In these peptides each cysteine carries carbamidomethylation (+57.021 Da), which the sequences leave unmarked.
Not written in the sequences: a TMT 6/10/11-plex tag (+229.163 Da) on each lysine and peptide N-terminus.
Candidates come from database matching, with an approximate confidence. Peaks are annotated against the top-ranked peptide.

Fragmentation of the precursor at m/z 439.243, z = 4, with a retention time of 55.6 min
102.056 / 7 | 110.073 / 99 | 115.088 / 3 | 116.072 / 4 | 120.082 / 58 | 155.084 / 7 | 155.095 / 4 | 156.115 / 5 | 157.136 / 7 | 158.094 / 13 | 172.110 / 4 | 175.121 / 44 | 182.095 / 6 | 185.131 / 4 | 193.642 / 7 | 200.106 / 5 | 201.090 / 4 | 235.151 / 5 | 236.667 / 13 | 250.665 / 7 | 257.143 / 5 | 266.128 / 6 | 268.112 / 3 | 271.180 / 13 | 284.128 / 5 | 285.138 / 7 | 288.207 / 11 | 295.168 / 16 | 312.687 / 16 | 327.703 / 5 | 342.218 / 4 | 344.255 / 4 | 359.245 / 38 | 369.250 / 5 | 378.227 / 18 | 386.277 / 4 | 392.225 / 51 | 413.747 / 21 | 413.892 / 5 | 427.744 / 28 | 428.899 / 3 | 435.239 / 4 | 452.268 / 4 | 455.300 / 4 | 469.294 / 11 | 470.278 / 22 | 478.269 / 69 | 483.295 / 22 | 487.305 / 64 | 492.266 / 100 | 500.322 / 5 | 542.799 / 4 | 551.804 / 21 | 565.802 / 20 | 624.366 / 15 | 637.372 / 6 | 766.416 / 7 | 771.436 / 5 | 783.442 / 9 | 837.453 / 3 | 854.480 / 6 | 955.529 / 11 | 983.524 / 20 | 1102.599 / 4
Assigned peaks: y(1) +R 175.12, y(2) +L 288.21, y(3) +A 359.25, y(4) +Q 487.31, y(5) +H 624.37, y(5)++ 312.69, y(6) +F 771.44, b(1) +R 386.28, b(1)++ 193.64, b(2) +N 500.32, b(2)++ 250.67, b(4)++ +PG 327.70, b(5) +E 783.44, b(5)++ 392.23, b(6) +A 854.48, b(6)++ 427.74, b(7) +E 983.52, b(7)++ 492.27, b(8)++ +F 565.80, y(1)-NH3 158.09, y(2)-NH3 271.18, y(3)-NH3 342.22, y(4)-H2O 469.29, y(4)-NH3 470.28, b(2)-NH3 483.30, b(4)-NH3 637.37, b(5)-NH3 766.42, b(6)-NH3 837.45, a(7) 955.53, internal PG 155.08, internal AL-CO 157.14, internal QA-CO 172.11, internal AL 185.13, internal QA 200.11, internal EA 201.09, internal FH-CO 257.14, internal HQ 266.13, internal PGE 284.13, internal FH 285.14, E immonium 102.06, H immonium 110.07, F immonium 120.08
Match: RNPGEAEFHQALR
Reliability: 99%
Modifications: only the fixed ones | Elemental formula: C73[13C]4H121N24[15N]O22 | Monoisotopic mass: 1752.9223 Da | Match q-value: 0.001 | Observed mass: 1752.943 Da | Residues whose order the peaks leave open: P3-G4

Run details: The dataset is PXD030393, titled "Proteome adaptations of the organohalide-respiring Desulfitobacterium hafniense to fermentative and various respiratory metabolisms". Organism of origin: Desulfitobacterium hafniense DCB-2. The sample: strain: DCB-2; material: cells; extract: OFF-Gel peptide fraction; fraction: 10. Proteins were proteolysed with trypsin. Instrument: Orbitrap Fusion Lumos (fragmentation by HCD).